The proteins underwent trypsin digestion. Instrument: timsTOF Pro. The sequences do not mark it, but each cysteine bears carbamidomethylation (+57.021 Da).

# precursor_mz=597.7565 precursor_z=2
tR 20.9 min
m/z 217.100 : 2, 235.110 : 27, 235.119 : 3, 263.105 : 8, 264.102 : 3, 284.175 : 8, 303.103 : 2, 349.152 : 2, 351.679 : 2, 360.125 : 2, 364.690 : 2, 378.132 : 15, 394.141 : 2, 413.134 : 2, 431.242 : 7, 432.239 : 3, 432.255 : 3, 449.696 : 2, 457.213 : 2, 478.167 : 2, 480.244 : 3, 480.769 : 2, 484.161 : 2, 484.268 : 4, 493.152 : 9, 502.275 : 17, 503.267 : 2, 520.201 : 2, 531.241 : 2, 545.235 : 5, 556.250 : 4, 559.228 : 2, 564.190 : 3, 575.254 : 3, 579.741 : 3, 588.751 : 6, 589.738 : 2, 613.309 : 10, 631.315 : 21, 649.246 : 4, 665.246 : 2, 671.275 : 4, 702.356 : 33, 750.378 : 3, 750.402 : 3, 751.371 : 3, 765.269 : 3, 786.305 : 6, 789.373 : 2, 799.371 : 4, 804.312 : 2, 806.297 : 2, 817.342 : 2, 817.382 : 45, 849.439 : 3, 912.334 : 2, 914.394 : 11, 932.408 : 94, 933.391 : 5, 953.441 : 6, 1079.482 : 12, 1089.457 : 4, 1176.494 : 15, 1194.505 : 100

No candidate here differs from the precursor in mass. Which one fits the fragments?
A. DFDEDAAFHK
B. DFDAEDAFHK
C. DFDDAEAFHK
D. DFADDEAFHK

Answer: C, DFDDAEAFHK. Matches (b and y ions) = 8 for A, 8 for B, 13 for C and 8 for D.

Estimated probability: 0.99
Marked peaks: 284.175 -> y2 +HK; 431.242 -> y3 +F; 502.275 -> y4 +A; 631.315 -> y5 +E; 702.356 -> y6 +A; 351.679 -> y6^2; 817.382 -> y7 +D; 932.408 -> y8 +D; 1079.482 -> y9 +F; 263.105 -> b2 +DF; 378.132 -> b3 +D; 493.152 -> b4 +D; 564.190 -> b5 +A; 484.268 -> y4-H2O; 613.309 -> y5-H2O; 799.371 -> y7-H2O; 914.394 -> y8-H2O; 531.241 -> y9-H2O^2; 360.125 -> b3-H2O; 235.110 -> a2; 588.751 -> p-H2O^2; 1194.505 -> p